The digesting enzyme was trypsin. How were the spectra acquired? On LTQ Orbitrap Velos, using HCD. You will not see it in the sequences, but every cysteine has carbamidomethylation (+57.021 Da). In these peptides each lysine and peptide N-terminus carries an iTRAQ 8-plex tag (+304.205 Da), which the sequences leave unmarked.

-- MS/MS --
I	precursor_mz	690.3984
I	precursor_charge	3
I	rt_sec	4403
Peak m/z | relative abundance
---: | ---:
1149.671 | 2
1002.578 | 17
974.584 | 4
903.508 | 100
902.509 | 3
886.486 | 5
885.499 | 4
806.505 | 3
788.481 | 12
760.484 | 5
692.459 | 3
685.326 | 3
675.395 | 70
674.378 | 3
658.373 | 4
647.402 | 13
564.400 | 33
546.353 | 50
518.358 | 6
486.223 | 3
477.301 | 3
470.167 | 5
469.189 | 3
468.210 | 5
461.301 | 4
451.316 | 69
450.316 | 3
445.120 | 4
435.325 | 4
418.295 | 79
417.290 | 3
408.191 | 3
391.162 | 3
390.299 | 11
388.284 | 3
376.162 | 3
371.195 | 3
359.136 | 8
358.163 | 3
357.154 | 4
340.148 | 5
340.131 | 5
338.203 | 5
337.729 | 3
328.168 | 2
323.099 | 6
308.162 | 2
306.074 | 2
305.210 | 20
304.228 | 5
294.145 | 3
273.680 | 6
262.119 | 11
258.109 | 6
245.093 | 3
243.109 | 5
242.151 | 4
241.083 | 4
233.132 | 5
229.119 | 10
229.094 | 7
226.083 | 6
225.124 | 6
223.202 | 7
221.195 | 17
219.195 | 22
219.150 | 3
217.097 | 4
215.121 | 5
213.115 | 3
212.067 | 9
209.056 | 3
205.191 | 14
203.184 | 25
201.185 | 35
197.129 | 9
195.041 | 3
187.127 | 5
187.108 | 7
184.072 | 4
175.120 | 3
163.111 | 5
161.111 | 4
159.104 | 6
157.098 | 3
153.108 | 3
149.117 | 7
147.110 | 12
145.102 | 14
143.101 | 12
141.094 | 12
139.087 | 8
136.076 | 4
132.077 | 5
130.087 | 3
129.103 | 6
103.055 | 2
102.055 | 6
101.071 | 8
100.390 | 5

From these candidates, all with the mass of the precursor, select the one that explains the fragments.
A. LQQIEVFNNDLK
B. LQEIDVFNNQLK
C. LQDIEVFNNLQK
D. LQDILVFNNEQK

Result: B, LQEIDVFNNQLK.

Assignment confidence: 0.99
What each peak is: 451.316 [y1] | 564.400 [y2] | 692.459 [y3] | 806.505 [y4] | 418.295 [b1] | 546.353 [b2] | 675.395 [b3] | 788.481 [b4] | 903.508 [b5] | 1002.578 [b6] | 658.373 [b3-NH3] | 885.499 [b5-H2O] | 886.486 [b5-NH3] | 390.299 [a1] | 518.358 [a2] | 647.402 [a3] | 760.484 [a4] | 974.584 [a6] | 229.094 [internal-NN] | 229.119 [internal-ID] | 242.151 [internal-QL] | 243.109 [internal-NQ] | 258.109 [internal-QE] | 262.119 [internal-FN] | 340.148 [internal-EID-H2O] | 357.154 [internal-NNQ] | 358.163 [internal-EID] | 371.195 [internal-QEI] | 376.162 [internal-FNN] | 486.223 [internal-QEID] | 101.071 [Imm-Q] | 102.055 [Imm-E] | 305.210 [cleaved tag]